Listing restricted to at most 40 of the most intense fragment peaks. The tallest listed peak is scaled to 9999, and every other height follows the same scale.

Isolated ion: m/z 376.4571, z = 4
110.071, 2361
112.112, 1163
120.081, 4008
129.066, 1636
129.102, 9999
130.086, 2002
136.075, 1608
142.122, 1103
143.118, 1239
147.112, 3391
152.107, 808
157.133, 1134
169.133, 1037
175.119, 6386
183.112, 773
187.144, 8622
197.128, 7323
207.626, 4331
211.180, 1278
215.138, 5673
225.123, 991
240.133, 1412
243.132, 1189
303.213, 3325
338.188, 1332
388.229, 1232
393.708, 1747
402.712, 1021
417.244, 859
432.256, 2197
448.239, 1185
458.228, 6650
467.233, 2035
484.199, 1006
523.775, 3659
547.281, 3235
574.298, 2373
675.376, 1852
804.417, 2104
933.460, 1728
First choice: ELLTLEEKDEKR 99%
Mods: none
Molecular formula: C64H111N17O24
Theoretical neutral mass: 1501.7988 Da
Matched intensity: 48%
Backbone bonds with an ion: 10 of 11
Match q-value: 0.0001
Order not fixed by the main ion series: E1-L2
Explained peaks: y(1) 175.119; y(3)-H2O++ 207.626; a(2) 215.138; b(2)-H2O 225.123; b(2) 243.132; y(2) 303.213; y(5)++ 338.188; y(6)-H2O++ 393.708; y(6)++ 402.712; y(3) 432.256; y(7)-H2O++ 458.228; y(7)++ 467.233; y(8)++ 523.775; y(4) 547.281; y(9)++ 574.298; y(5) 675.376; y(6) 804.417; y(7) 933.460

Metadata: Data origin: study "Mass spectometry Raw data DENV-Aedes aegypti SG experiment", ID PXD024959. Species in the dataset: Aedes aegypti and Dengue virus. Enzyme: trypsin.